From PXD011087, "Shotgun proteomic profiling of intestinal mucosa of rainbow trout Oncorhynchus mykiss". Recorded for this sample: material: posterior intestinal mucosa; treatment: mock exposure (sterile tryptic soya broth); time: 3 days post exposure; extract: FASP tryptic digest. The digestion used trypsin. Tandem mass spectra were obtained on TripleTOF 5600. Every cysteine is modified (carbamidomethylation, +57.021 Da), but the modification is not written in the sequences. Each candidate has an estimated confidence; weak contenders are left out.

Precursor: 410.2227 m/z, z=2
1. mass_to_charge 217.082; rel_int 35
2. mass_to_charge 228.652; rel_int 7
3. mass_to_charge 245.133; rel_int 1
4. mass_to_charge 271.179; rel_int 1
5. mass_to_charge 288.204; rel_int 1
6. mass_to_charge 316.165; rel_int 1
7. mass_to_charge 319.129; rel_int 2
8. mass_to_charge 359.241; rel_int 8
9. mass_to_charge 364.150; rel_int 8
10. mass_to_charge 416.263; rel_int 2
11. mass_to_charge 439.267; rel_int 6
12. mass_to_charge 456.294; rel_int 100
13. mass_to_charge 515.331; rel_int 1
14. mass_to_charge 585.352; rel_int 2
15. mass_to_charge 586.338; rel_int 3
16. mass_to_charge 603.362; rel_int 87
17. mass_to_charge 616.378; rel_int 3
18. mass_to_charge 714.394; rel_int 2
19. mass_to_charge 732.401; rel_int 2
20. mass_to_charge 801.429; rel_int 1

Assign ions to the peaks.
- y2 +IR, 288.204
- y3 +A, 359.241
- y4 +P, 456.294
- y4²⁺, 228.652
- y5 +F, 603.362
- y6 +E, 732.401
- b2 +SE, 217.082
- b3 +F, 364.150
- y2-NH3, 271.179
- y4-NH3, 439.267
- y5-NH3, 586.338
- y6-H2O, 714.394
- FPA internal, 316.165

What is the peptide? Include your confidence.
SEFPAIR
Conf.: confident, 99%
Also possible: none found

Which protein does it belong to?
Collagen alpha-3(VI) chain (A0A8C7T7K8), residues 3903 to 3909; number of other genes with the same peptide: 10.

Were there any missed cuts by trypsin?
Missed sites: 0.

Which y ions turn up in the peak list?
y2, y3, y4, y5 and y6.

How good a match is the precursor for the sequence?
The m/z calculates to 410.2216, so the error is +2.7 ppm.